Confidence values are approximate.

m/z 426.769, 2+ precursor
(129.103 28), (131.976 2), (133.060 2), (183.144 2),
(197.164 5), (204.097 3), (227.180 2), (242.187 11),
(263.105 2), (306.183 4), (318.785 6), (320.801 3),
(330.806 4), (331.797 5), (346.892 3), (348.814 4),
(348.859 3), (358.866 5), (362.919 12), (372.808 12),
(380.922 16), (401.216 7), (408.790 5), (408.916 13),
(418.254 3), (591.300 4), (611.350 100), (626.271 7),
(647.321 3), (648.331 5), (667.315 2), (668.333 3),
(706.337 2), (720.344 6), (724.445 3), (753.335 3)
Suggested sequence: KIPIPER (tentative, 55%)
Fragment annotation: b2 at 242.187, y5^2 at 306.183, y3 at 401.216, precursor-NH3^2 at 418.254, y5 at 611.350, y6 at 724.445

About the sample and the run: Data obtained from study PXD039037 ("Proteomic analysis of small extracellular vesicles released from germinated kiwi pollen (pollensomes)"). The sample material stems from Actinidia chinensis. Experimental condition: material: extracellular vesicles from pollen; treatment: germinated pollen; medium: germination medium (10% sucrose, boric acid, calcium nitrate). Enzymatic digestion was performed using trypsin. Spectrometer: TripleTOF 6600.